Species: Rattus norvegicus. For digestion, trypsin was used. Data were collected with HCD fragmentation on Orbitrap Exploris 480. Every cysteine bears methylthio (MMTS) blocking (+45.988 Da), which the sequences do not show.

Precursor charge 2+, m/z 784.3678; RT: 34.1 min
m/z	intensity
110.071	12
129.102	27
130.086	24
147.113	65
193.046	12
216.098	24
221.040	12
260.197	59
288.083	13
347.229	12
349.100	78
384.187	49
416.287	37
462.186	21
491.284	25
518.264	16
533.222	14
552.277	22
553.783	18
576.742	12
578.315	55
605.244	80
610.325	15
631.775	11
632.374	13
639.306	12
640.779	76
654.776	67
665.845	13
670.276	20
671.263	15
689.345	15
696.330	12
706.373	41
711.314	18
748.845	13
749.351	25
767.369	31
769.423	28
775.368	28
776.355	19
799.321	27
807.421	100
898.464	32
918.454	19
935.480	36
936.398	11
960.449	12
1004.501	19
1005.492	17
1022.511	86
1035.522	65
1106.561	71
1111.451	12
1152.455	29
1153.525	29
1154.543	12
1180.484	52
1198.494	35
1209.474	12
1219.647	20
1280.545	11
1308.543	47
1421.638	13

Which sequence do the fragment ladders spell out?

For precursor m/z 784.3678 and charge 2+: neutral mass 1566.721 Da.

y ladder (C-terminus first), start = water + proton (19.018):
y1 147.113: +128.095 = K
y2 260.197: +113.084 = L/I
y? 416.287: +156.090 = a gap that may be R, or G + V (this step gives no order)
y? 769.423: +353.136 = a gap, not read here
y? 898.464: +129.041 = E
y? 1035.522: +137.058 = H
y? 1106.561: +71.039 = A
y? 1219.647: +113.086 = L/I
Delta mass, final y ion to intact peptide (MH+): 348.08 = a gap, not read here

Reading from the N-terminal end, the b series starts at a proton (1.007):
b2 221.040: +220.033 = a gap that may be A + C(+45.99) (this step gives no order)
b3 349.100: +128.060 = Q
b4 462.186: +113.086 = L/I
b5 533.222: +71.036 = A
b6 670.276: +137.054 = H
b7 799.321: +129.045 = E
b? 1152.455: +353.134 = a gap, not read here
b? 1209.474: +57.019 = G
b? 1308.543: +99.069 = V
b? 1421.638: +113.095 = L/I
End of the b ladder to MH+ - H2O: 128.08 = K

That gives [220.033 Da]QLAHE[353.134 Da]GVLK; these steps do not settle the rest. L = Leu or Ile.

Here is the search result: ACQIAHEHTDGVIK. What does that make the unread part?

AC[Methylthio] accounts for the 220.033 gap (calc. 220.034).
HTD accounts for the 353.134 gap (calc. 353.134).
Calculated mass 1566.728 Da; observed 1566.721 Da.

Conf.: high, 90%
Ions assigned: 110.071 immonium H; 129.102 y1-18; 130.086 y1-17; 147.113 y1; 193.046 a2; 221.040 b2; 260.197 y2; 349.100 b3; 416.287 y4; 462.186 b4; 518.264 y9^2; 533.222 b5; 553.783 y10^2; 605.244 b11^2; 610.325 y11^2; 654.776 b12^2; 665.845 y12-17^2; 670.276 b6; 711.314 b13^2; 748.845 y13^2; 769.423 y7; 775.368 prec-18^2; 799.321 b7; 898.464 y8; 1035.522 y9; 1106.561 y10; 1152.455 b10; 1209.474 b11; 1219.647 y11; 1280.545 a12; 1308.543 b12; 1421.638 b13